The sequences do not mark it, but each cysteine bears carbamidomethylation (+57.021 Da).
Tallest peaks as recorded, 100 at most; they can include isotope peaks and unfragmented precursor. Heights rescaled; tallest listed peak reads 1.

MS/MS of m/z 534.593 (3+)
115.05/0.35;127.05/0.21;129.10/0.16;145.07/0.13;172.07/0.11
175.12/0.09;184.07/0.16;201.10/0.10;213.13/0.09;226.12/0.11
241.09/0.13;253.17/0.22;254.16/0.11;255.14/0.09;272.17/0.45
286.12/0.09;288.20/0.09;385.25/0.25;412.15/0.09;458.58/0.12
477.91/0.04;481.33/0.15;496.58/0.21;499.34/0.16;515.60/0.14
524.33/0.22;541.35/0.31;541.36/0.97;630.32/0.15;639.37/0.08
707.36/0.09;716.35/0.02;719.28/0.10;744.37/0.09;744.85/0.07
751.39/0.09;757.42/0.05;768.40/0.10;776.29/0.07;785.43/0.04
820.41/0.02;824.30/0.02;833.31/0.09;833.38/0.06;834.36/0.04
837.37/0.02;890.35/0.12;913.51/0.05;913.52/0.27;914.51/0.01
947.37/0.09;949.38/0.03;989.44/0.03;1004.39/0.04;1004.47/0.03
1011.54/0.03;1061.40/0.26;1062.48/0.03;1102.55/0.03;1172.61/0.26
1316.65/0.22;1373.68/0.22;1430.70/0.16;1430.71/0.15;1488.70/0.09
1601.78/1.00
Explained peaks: -
Rank 1: unidentified
Observed mass: 1600.757 Da

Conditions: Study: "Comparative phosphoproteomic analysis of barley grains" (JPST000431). Recorded for this sample: organism: Hordeum vulgare; material: seed embryo; extract: phosphopeptide enrichment (HAMMOC). The peptides result from digestion with trypsin. The instrument used was TripleTOF 5600.